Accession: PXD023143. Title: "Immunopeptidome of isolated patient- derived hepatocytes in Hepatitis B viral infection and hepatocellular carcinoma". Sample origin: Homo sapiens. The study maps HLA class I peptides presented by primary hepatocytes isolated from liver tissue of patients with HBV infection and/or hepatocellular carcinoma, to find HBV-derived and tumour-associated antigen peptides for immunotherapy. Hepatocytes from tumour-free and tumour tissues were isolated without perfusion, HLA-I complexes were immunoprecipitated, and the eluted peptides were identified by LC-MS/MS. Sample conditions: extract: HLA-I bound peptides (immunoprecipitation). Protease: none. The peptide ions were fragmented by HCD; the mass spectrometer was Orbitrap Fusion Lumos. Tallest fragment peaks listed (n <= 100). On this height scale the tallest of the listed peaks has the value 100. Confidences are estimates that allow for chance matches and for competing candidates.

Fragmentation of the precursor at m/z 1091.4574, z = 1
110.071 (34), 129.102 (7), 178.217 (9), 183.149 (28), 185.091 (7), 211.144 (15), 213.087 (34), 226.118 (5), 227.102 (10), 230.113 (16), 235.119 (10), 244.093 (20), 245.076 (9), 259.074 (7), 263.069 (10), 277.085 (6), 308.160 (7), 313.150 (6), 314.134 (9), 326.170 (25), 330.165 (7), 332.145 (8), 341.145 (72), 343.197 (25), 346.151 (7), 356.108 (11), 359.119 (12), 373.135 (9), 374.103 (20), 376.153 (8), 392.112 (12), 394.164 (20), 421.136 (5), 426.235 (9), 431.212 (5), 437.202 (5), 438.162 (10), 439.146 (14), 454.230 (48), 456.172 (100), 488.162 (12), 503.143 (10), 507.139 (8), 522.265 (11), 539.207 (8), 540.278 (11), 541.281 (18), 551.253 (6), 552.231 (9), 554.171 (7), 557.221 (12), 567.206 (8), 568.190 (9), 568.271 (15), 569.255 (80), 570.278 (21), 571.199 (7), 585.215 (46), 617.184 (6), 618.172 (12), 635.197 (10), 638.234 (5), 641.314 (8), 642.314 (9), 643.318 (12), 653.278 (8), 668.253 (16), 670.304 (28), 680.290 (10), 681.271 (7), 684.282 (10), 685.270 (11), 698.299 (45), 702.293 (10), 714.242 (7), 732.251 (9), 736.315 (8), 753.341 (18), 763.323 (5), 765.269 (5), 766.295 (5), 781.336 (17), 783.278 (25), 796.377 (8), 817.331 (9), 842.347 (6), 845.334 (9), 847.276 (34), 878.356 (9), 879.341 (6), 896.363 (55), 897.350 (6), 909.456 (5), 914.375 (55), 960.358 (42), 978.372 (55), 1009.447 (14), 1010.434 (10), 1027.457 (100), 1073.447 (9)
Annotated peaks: 394.164 [y3 +M[+15.9949]DL], 638.234 [y5 +DE], 766.295 [y6 +Q], 978.372 [y8 +PD], 211.144 [b2 +LP], 326.170 [b3 +D], 454.230 [b4 +Q], 569.255 [b5 +D], 698.299 [b6 +E], 845.334 [b7 +M[+15.9949]], 960.358 [b8 +D], 330.165 [y3-CH4SO], 376.153 [y3-H2O], 702.293 [y6-CH4SO], 914.375 [y8-CH4SO], 437.202 [b4-NH3], 552.231 [b5-NH3], 680.290 [b6-H2O], 681.271 [b6-NH3], 781.336 [b7-CH4SO], 896.363 [b8-CH4SO], 183.149 [a2], 426.235 [a4], 670.304 [a6], 1027.457 [precursor-CH4SO], 1073.447 [precursor-H2O], 341.145 [internal PDQ], 359.119 [internal DQD], 373.135 [internal QDE], 374.103 [internal DEM[+15.9949]-H2O], 392.112 [internal DEM[+15.9949]], 456.172 [internal PDQD], 488.162 [internal DQDE], 507.139 [internal DEM[+15.9949]D], 585.215 [internal PDQDE], 732.251 [internal PDQDEM[+15.9949]]
Assignment: LPDQDEM[+15.9949]DL 0.99
Molecular formula: C44H70N10O20S | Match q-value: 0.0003 | Residues whose order the peaks leave open: none